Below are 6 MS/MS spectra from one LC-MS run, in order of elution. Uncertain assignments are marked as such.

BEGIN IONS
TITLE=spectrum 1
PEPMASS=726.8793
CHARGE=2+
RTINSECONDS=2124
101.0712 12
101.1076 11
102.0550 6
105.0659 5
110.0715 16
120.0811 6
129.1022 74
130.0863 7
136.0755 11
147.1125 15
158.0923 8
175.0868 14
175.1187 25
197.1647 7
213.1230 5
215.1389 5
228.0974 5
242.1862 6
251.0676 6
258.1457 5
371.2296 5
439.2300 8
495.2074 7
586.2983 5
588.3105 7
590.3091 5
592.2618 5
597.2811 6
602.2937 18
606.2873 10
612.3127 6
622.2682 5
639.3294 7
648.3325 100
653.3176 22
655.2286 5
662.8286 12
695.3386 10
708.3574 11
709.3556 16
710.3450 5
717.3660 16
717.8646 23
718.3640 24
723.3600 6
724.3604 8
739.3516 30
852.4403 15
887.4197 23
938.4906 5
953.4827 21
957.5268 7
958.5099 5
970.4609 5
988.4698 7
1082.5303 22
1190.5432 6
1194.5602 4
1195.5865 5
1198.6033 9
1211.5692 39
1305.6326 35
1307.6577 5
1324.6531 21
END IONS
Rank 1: KLEETLH(ox)YTFR
Posterior probability: 30%
Matched peaks: y1+ (175.1187), y4+ (586.2983), y5+ (739.3516), y6+ (852.4403), y7+ (953.4827), y8+ (1082.5303), y9+ (1211.5692), y9++ (606.2873), y10+ (1324.6531), y10++ (662.8286), b2+ (242.1862), b3+ (371.2296), y1-NH3+ (158.0923), y9-H2O++ (597.2811), a1+ (101.1076), parent-NH3++ (718.3640), immonium E (102.0550), immonium H (110.0715), immonium F (120.0811), immonium Y (136.0755)

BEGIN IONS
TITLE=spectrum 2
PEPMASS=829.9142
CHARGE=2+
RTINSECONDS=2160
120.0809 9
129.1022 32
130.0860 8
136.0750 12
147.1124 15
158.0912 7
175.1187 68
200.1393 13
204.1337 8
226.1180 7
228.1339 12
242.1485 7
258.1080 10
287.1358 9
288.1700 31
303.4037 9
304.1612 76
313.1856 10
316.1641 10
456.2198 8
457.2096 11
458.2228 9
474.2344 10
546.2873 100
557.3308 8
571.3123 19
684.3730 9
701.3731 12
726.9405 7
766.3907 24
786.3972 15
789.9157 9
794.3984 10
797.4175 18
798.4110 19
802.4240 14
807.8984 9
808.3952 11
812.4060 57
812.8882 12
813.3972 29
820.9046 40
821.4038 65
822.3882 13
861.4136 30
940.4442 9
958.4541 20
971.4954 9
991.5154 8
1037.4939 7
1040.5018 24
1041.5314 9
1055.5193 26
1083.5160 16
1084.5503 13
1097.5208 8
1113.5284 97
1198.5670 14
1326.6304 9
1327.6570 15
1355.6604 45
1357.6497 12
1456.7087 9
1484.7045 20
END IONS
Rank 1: W(ox)LQTREPADLEER
Posterior probability: 40%
Matched peaks: y1+ (175.1187), y2+ (304.1612), y4+ (546.2873), y8+ (958.4541), b2+ (316.1641), b5+ (701.3731), b9+ (1113.5284), b11+ (1355.6604), b12+ (1484.7045), y1-NH3+ (158.0912), y2-NH3+ (287.1358), y8-H2O+ (940.4442), y9-NH3+ (1097.5208), y10-NH3+ (1198.5670), y11-NH3+ (1326.6304), b6-H2O+ (812.4060), b6-NH3+ (813.3972), a2+ (288.1700), a11+ (1327.6570), a12+ (1456.7087), parent-H2O++ (820.9046), parent-NH3++ (821.4038), LQ internal (242.1485)

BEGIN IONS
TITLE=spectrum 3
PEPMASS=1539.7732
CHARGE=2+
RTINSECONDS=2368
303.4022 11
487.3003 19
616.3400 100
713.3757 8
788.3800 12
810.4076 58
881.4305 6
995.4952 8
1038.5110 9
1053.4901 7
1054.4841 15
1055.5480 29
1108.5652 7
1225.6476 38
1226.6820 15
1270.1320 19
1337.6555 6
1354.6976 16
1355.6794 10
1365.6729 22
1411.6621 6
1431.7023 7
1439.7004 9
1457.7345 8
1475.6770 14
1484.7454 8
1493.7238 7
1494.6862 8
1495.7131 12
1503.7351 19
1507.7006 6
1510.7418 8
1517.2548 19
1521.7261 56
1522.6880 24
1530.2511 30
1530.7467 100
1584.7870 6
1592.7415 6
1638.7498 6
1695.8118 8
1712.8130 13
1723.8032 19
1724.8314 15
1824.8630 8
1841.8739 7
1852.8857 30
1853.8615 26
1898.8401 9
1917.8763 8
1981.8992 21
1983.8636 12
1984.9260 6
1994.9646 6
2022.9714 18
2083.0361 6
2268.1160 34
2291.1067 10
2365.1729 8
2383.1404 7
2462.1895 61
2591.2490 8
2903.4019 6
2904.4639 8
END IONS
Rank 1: AQPLERDANLQEQTEEGLPAVGDEQLAR at M+1
Posterior probability: 99%
Chemical formula: C128H209N39O49
Matched peaks: y4+ (487.3003), y5+ (616.3400), y7+ (788.3800), y10+ (1055.5480), y12+ (1225.6476), y13+ (1354.6976), y15+ (1584.7870), y16+ (1712.8130), y17+ (1841.8739), y19+ (2083.0361), y21+ (2268.1160), y22+ (2383.1404), y23++ (1270.1320), y26++ (1439.7004), y27++ (1503.7351), b7+ (810.4076), b8+ (881.4305), b9+ (995.4952), b10+ (1108.5652), b12+ (1365.6729), b13+ (1493.7238), b15+ (1723.8032), b16+ (1852.8857), b18+ (2022.9714), b23+ (2462.1895), b24+ (2591.2490), b27+ (2903.4019), y10-NH3+ (1038.5110), y13-NH3+ (1337.6555), y16-NH3+ (1695.8118), y17-NH3+ (1824.8630), y22-H2O+ (2365.1729), a18+ (1994.9646), parent-H2O++ (1530.2511), parent-NH3++ (1530.7467)

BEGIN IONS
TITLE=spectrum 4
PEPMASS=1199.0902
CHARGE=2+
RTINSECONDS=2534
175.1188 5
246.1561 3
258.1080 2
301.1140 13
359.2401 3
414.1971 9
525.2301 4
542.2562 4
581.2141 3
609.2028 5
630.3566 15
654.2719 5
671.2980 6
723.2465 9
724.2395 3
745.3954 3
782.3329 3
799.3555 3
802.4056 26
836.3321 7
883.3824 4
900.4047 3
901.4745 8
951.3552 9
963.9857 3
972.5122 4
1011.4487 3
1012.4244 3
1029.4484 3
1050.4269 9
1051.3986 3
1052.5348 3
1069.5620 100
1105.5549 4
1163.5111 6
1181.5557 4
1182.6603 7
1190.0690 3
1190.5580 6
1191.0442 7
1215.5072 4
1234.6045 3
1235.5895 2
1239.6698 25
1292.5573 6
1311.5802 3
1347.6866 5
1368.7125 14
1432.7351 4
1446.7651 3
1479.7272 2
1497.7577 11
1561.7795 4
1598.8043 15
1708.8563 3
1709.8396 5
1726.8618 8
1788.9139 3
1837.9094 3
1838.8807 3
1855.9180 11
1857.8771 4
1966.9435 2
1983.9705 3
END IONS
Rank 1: DANLQEQTEEGLPAVGDE(me)QLAR
Posterior probability: 85%
Chemical formula: C99H161N29O40
Precursor mass error: +8.5 ppm
Matched peaks: y1+ (175.1188), y2+ (246.1561), y3+ (359.2401), y5+ (630.3566), y7+ (802.4056), y8+ (901.4745), y9+ (972.5122), y10+ (1069.5620), y12+ (1239.6698), y13+ (1368.7125), y14+ (1497.7577), y15+ (1598.8043), y16+ (1726.8618), y17+ (1855.9180), y18+ (1983.9705), b3+ (301.1140), b4+ (414.1971), b5+ (542.2562), b6+ (671.2980), b7+ (799.3555), b8+ (900.4047), b9+ (1029.4484), b11+ (1215.5072), y10-NH3+ (1052.5348), y16-H2O+ (1708.8563), y16-NH3+ (1709.8396), y17-NH3+ (1838.8807), y18-NH3+ (1966.9435), b5-NH3+ (525.2301), b6-NH3+ (654.2719), b7-NH3+ (782.3329), b8-NH3+ (883.3824), b9-NH3+ (1012.4244), b12-NH3+ (1311.5802), parent-H2O++ (1190.0690), parent-NH3++ (1190.5580), QE internal (258.1080)

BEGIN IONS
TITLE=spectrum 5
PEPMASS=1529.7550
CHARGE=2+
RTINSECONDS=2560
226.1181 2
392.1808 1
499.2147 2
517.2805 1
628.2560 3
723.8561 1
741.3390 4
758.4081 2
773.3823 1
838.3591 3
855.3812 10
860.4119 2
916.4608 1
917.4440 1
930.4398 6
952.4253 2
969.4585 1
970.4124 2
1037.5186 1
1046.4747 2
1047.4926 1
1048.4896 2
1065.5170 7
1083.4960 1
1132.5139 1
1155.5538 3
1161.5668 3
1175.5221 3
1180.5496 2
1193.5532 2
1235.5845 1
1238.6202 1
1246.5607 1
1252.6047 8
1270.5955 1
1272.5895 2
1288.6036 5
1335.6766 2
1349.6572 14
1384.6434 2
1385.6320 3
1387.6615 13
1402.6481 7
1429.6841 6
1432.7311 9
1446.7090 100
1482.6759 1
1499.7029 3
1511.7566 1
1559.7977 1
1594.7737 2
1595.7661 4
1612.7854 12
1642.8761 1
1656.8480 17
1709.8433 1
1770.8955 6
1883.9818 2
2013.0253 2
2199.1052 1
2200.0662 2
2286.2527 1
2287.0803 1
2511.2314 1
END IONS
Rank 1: none found

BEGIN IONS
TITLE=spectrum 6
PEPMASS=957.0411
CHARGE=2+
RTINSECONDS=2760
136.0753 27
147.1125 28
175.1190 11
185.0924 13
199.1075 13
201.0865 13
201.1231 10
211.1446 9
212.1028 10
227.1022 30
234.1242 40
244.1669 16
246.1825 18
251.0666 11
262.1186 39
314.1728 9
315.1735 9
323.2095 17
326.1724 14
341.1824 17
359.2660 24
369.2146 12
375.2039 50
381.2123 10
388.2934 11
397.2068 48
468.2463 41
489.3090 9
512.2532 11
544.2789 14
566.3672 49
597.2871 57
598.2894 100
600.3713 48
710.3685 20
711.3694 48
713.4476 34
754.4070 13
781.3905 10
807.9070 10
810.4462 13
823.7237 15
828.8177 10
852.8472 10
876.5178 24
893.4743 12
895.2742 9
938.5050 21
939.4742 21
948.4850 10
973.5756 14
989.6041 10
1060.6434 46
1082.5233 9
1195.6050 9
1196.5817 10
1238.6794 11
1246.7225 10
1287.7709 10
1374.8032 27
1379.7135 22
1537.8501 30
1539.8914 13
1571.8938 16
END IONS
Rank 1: NFLYSNIALYLPDKLK at M+1
Posterior probability: 99%
Chemical formula: C92H142N20O24
Matched peaks: y1+ (147.1125), y3+ (388.2934), y5+ (600.3713), y6+ (713.4476), y7+ (876.5178), y8+ (989.6041), y9+ (1060.6434), y11+ (1287.7709), y12+ (1374.8032), y13+ (1537.8501), b2+ (262.1186), b3+ (375.2039), a2+ (234.1242), LPD internal (326.1724), PDK internal (341.1824), immonium Y (136.0753)

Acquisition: Proteins were digested with trypsin. Acquisition details: instrument Orbitrap Fusion, fragmentation HCD.